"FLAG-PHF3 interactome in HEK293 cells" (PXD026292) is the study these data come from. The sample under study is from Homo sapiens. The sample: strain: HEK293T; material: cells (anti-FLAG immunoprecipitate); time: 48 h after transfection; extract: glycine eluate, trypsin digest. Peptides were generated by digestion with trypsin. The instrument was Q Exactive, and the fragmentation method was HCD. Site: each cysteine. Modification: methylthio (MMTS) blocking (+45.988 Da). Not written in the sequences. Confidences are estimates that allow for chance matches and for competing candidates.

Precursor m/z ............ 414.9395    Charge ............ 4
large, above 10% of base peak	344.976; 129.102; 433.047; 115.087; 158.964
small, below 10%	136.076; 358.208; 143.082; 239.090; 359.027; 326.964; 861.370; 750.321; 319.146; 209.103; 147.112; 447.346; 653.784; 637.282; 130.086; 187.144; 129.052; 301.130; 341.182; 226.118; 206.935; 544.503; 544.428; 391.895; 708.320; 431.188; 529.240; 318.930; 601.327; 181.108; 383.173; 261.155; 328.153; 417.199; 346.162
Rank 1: AAAHHYGAQCDKPNK
Reliability: 0.99
PTMs: only the fixed ones
Elemental formula: C69H105N23O21S2
Calculated mass: 1655.7297 Da
Intensity explained: 31%
Protein's organism: Homo sapiens
Observed mass: 1655.729 Da
Ion assignments: {"a2": 115.087, "y1-H2O": 129.102, "y1-NH3": 130.086, "immonium Y": 136.076, "b2": 143.082, "y1": 147.112, "y2": 261.155, "y3-NH3": 341.182, "int(AHH)": 346.162, "y3": 358.208, "int(AAHH)": 417.199, "y7-NH3 2+": 431.188, "y14 3+": 529.240, "y5": 601.327, "y11 2+": 653.784, "b7": 708.320, "y6": 750.321}